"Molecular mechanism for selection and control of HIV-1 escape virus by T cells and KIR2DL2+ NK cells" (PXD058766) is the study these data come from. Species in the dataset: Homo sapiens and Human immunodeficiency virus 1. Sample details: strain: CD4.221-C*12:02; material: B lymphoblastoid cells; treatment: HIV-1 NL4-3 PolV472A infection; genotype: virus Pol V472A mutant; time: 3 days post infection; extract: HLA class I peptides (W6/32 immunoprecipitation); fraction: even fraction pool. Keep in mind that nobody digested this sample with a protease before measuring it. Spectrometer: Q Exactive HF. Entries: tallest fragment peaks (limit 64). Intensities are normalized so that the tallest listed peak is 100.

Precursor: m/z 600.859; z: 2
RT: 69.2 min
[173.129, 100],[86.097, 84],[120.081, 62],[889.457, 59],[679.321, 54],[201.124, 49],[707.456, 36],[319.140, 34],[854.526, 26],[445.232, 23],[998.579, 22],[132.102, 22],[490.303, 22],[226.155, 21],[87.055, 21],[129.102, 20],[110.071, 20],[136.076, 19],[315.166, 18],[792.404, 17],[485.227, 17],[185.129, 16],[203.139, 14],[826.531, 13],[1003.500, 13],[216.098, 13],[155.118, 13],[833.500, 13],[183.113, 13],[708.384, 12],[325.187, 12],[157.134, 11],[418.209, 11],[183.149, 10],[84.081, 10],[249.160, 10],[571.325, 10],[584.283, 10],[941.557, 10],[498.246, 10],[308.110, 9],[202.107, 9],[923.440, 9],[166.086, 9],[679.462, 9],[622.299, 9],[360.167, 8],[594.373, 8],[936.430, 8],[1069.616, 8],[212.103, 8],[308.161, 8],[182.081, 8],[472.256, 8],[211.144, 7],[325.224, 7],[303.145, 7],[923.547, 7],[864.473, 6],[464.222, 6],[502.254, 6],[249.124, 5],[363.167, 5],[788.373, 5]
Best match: VARGPLLFSGAL, probability 0.99
Modified residues: none; Calculated monoisotopic mass: 1199.7026 Da; Share of listed intensity explained: 31%; Protein match: StAR-related lipid transfer protein 3 (STARD3, Q14849); Species: Homo sapiens; Order not fixed by the main ion series: V1-L6
Fragment assignments:
[173.129, 100] (?),[86.097, 84] (imm. L/I),[120.081, 62] (imm. F),[889.457, 59] (?),[679.321, 54] (?),[201.124, 49] (?),[707.456, 36] (b7),[319.140, 34] (?),[854.526, 26] (b8),[445.232, 23] (?),[998.579, 22] (b10),[132.102, 22] (y1),[490.303, 22] (?),[226.155, 21] (?),[87.055, 21] (?),[129.102, 20] (?),[110.071, 20] (?),[136.076, 19] (?),[315.166, 18] (?),[792.404, 17] (?),[485.227, 17] (?),[185.129, 16] (y2-H2O),[203.139, 14] (y2),[826.531, 13] (a8),[1003.500, 13] (?),[216.098, 13] (SGA internal),[155.118, 13] (?),[833.500, 13] (?),[183.113, 13] (?),[708.384, 12] (?),[325.187, 12] (?),[157.134, 11] (?),[418.209, 11] (?),[183.149, 10] (?),[84.081, 10] (?),[249.160, 10] (?),[571.325, 10] (?),[584.283, 10] (?),[941.557, 10] (b9),[498.246, 10] (?),[308.110, 9] (?),[202.107, 9] (?),[923.440, 9] (?),[166.086, 9] (?),[679.462, 9] (a7),[622.299, 9] (?),[360.167, 8] (?),[594.373, 8] (b6),[936.430, 8] (?),[1069.616, 8] (b11),[212.103, 8] (?),[308.161, 8] (?),[182.081, 8] (?),[472.256, 8] (?),[211.144, 7] (?),[325.224, 7] (?),[303.145, 7] (?),[923.547, 7] (b9-H2O),[864.473, 6] (?),[464.222, 6] (?),[502.254, 6] (?),[249.124, 5] (?),[363.167, 5] (FSGA internal),[788.373, 5] (?)